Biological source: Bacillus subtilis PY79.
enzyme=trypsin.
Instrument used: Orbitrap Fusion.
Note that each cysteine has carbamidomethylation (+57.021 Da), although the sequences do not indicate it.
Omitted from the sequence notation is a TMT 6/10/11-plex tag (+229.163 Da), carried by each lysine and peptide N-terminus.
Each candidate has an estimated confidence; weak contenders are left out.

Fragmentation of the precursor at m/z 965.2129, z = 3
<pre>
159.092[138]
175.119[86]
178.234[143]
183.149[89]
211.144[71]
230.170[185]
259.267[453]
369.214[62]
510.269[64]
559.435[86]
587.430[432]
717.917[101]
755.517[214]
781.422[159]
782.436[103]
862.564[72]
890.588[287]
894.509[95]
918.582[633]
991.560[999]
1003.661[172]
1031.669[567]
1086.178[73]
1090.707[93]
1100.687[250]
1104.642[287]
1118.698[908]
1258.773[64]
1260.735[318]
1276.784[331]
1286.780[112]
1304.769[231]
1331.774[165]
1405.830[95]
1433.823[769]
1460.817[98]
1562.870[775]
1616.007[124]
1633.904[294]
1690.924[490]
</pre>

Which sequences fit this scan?
  KPAYLSWEEAGVLPLSALTAYR, very strong

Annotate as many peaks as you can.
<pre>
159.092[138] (immonium W)
175.119[86] (y1+)
178.234[143] (unknown)
183.149[89] (LP-CO internal)
211.144[71] (LP internal)
230.170[185] (cleaved tag)
259.267[453] (unknown)
369.214[62] (PLSA internal)
510.269[64] (y4+)
559.435[86] (a1+)
587.430[432] (b1+)
717.917[101] (unknown)
755.517[214] (b3+)
781.422[159] (y7+)
782.436[103] (unknown)
862.564[72] (unknown)
890.588[287] (a4+)
894.509[95] (y8+)
918.582[633] (b4+)
991.560[999] (y9+)
1003.661[172] (unknown)
1031.669[567] (b5+)
1086.178[73] (unknown)
1090.707[93] (a6+)
1100.687[250] (b6-H2O+)
1104.642[287] (y10+)
1118.698[908] (b6+)
1258.773[64] (unknown)
1260.735[318] (y12+)
1276.784[331] (a7+)
1286.780[112] (b7-H2O+)
1304.769[231] (b7+)
1331.774[165] (y13+)
1405.830[95] (a8+)
1433.823[769] (b8+)
1460.817[98] (y14+)
1562.870[775] (b9+)
1616.007[124] (unknown)
1633.904[294] (b10+)
1690.924[490] (b11+)
</pre>

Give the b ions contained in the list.
b1, b3, b4, b5, b6, b7, b8, b9, b10 and b11.

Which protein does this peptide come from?
Uncharacterized zinc-type alcohol dehydrogenase-like protein YogA (yogA, O35017), residues 126 to 147.

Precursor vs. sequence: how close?
The m/z calculates to 965.2124, so the error is +0.5 ppm.

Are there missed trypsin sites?
Zero missed sites.